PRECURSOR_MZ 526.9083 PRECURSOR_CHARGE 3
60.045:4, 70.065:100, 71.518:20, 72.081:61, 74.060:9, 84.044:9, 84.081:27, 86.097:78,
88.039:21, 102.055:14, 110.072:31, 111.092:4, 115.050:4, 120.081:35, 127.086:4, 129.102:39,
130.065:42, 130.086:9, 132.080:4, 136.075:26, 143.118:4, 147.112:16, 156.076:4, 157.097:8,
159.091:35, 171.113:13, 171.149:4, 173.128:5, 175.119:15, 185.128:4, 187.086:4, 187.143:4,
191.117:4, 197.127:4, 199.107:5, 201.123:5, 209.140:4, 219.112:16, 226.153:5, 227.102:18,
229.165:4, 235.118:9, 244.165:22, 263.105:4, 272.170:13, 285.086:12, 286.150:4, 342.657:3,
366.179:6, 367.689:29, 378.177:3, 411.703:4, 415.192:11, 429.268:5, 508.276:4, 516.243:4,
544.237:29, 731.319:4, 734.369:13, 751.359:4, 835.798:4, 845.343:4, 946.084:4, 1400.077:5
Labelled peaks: y1 +K 147.112 | y1^2 74.060 | y2 +P 244.165 | y4 +YT 508.276 | y6 +PE 734.369 | y6^2 367.689 | b2 +RE 286.150 | b3 +E 415.192 | b4 +E 544.237 | b6 +WD 845.343 | y1-18 129.102 | y1-17 130.086 | y2-18 226.153 | a4 516.243 | immonium P 70.065 | immonium E-18 84.044 | immonium K-17 84.081 | immonium D 88.039 | immonium E 102.055 | immonium Y 136.075 | immonium W 159.091
Match: REEEWDPEYTPK, probability 99%
Error: +2.1 ppm; Explained intensity: 47%; Cleavages seen: 7 of 11; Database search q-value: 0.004; Taxon: Homo sapiens; Measured neutral mass: 1577.703 Da; Cleavage: one end was not made by the enzyme; Order not shown by the fragments: R1-E2, W5-D6, P7-E8, Y9-T10

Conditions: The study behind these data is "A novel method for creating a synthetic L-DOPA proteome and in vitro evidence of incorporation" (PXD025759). The biological material was derived from Homo sapiens. The sample: strain: SH-SY5Y; material: cell lysate tryptic digest (pooled, untreated cells); treatment: tyrosinase conversion; dose: tyrosinase:peptide 2:1. Cleaved with trypsin. Which instrument? Q Exactive.